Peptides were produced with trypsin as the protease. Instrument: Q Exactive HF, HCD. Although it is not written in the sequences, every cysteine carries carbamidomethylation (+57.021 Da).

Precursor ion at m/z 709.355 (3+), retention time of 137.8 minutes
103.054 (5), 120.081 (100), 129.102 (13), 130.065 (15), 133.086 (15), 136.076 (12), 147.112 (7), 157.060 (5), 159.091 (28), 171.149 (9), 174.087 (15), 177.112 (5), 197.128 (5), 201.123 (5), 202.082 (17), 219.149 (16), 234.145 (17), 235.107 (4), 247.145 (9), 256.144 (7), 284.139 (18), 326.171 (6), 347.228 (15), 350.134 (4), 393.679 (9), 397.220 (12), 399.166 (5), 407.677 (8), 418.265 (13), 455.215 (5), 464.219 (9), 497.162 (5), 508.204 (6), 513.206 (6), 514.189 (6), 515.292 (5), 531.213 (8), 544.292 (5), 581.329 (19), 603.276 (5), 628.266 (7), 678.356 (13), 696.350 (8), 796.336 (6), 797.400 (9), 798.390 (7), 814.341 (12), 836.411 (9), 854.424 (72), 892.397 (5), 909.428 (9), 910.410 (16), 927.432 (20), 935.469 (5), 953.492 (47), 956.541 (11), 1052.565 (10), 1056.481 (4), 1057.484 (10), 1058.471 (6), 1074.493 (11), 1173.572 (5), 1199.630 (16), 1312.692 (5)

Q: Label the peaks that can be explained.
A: 120.081 -> immonium F | 129.102 -> y1-H2O | 136.076 -> immonium Y | 147.112 -> y1 | 159.091 -> immonium W | 174.087 -> a2 | 201.123 -> y4-NH3 2+ | 202.082 -> b2 | 219.149 -> FV-CO internal | 234.145 -> y2 | 235.107 -> YA internal | 247.145 -> FV internal | 256.144 -> PW-CO internal | 284.139 -> PW internal | 347.228 -> y3 | 350.134 -> DYA internal | 397.220 -> PWL internal | 399.166 -> b5-H2O | 418.265 -> y4 | 513.206 -> b6-H2O | 514.189 -> b6-NH3 | 531.213 -> b6 | 544.292 -> PWLF internal | 581.329 -> y5 | 628.266 -> b7 | 696.350 -> y6 | 796.336 -> b8-H2O | 797.400 -> y7 | 814.341 -> b8 | 836.411 -> y8-H2O | 854.424 -> y8 | 909.428 -> b9-H2O | 910.410 -> b9-NH3 | 927.432 -> b9 | 935.469 -> y9-H2O | 953.492 -> y9 | 1052.565 -> y10 | 1056.481 -> b10-H2O | 1057.484 -> b10-NH3 | 1074.493 -> b10 | 1173.572 -> b11 | 1199.630 -> y11 | 1312.692 -> y12

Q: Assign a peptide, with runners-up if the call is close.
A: NSGTGNPWLFVVGTDYALSK
Reliability: 99%